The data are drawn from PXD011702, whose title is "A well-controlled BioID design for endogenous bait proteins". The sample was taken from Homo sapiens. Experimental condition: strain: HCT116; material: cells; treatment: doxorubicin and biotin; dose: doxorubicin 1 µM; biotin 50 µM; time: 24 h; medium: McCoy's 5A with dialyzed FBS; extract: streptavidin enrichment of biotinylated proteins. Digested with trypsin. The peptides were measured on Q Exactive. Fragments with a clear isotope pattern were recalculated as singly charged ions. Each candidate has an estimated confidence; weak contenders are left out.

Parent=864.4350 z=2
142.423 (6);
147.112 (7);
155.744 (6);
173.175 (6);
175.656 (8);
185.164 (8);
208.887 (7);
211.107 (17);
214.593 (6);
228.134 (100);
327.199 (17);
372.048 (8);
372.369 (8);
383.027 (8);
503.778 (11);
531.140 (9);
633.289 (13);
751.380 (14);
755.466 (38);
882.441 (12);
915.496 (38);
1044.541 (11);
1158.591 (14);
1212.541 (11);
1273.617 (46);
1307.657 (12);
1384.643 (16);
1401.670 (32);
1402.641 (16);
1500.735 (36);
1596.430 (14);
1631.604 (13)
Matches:
1. VQVQDNEGCPVEALVK - firm, 99%
Formula: C73H122N20O26S
Precursor error: -0.3 ppm
Explained intensity: 66%
Bond coverage: 8 of 15
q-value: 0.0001
Source protein: Filamin-A (FLNA, P21333)
Taxon: Homo sapiens
Measured neutral mass: 1726.855 Da
Residues whose order the peaks leave open: V1-Q2, G8-C9, P10-V15
Labelled peaks: 228.134 b2, 1273.617 y12, 915.496 y9, 755.466 y7, 1500.735 y14, 1401.670 y13, 211.107 b2-NH3, 327.199 b3, 1384.643 y13-NH3, 1158.591 y11, 1044.541 y10, 147.112 y1